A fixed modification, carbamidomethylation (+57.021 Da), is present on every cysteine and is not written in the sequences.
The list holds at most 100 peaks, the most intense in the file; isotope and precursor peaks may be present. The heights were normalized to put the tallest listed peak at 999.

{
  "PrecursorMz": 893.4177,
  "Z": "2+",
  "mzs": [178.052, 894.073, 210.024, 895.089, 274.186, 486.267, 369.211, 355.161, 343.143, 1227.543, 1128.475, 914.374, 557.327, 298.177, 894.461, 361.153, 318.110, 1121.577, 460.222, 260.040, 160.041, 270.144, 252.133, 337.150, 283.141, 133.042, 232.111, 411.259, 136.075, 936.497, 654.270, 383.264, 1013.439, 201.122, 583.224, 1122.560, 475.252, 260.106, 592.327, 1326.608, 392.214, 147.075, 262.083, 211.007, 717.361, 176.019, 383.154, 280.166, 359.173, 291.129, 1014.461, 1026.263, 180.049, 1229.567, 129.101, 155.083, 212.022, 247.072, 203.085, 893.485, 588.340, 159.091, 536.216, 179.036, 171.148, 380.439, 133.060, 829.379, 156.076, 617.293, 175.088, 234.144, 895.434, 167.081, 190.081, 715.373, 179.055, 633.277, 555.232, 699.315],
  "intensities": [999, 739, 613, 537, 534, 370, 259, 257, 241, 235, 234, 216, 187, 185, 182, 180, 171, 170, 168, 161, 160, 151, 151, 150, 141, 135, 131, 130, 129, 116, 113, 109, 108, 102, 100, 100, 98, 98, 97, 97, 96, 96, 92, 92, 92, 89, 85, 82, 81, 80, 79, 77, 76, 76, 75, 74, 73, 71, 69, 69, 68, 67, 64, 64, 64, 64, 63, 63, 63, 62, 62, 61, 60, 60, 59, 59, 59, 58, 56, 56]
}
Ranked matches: {"VTCVVVDVSE(-h2o)DDPDVR": "30%", "VTCVVVDVSED(-h2o)DPDVR": "25%", "VTCVVVDVSEDD(-h2o)PDVR": "25%"}
Protein: MAb 110 heavy chain (HC, A0A0F7QZE4)
Protein positions: 284-299
Organism: Mus musculus
Interpreted peaks, taking the likeliest candidate: 274.186 -> y2, 486.267 -> y4, 914.374 -> y8, 1013.439 -> y9, 1128.475 -> y10, 1227.543 -> y11, 1326.608 -> y12, 201.122 -> b2, 361.153 -> b3, 460.222 -> b4, 343.143 -> b3-H2O, 359.173 -> internal CVV, 133.042 -> C(cam) immonium

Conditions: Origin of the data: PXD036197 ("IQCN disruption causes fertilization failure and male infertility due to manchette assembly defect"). Taxonomy: Mus musculus. Sample details: strain: C57BL/6J; material: testis; time: 8 weeks of age; extract: calmodulin immunoprecipitation eluate. Proteolysis was carried out with trypsin. Data acquired on Q Exactive HF. Fragment peaks have been charge-reduced to 1+ wherever their charge could be determined.